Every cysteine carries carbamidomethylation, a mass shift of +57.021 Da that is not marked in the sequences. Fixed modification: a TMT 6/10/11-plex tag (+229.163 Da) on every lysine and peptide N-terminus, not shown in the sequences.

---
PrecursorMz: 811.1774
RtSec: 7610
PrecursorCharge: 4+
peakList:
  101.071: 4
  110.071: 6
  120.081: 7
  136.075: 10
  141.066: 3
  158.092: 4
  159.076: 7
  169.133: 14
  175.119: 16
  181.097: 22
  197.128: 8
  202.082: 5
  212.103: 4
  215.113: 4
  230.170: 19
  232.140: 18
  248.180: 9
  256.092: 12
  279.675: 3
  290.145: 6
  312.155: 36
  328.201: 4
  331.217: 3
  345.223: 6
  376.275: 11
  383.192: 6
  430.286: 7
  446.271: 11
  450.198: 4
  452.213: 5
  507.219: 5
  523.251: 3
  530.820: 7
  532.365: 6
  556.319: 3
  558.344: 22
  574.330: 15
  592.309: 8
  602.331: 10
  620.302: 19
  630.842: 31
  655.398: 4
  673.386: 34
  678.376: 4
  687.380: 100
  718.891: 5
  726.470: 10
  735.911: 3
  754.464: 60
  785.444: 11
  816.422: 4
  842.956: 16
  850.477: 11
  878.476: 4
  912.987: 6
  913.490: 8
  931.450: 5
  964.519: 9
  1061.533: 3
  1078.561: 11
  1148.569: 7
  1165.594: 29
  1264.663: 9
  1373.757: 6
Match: TVQPVPM[+15.9949]GPDGLPVDASAVSNNYIQTLGR (prob. 0.90)
Elemental formula: C138[13C]4H230N37[15N]O46S | Precursor error: +4.7 ppm | Intensity explained: 45% | Bonds covered: 15 of 28 | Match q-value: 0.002 | Precursor neutral mass: 3240.680 Da
Identified fragments: 101.07 immonium Q, 136.08 immonium Y, 158.09 y1-NH3, 175.12 y1, 215.11 y2-NH3, 230.17 intact tag, 232.14 y2, 312.16 internal PVD, 328.20 y3-NH3, 331.22 b1, 345.22 y3, 383.19 internal PDGL, 430.29 b2, 446.27 y4, 556.32 y5-H2O, 558.34 b3, 574.33 y5, 655.40 b4, 726.47 a5, 754.46 b5, 850.48 y7, 964.52 y8, 1061.53 y9-NH3, 1078.56 y9, 1148.57 y10-NH3, 1165.59 y10, 1264.66 y11, 1373.76 b12-CH4SO

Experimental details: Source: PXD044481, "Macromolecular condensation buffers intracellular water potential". This sample is of Mus musculus origin. Experimental condition: material: primary lung fibroblasts; tmt channels: control, hypoosmotic, hyperosmotic, low temperature, high temperature (duplicates) mixed in one run. The protease used was trypsin. The mass spectrometer used was Q Exactive, with HCD as the fragmentation method.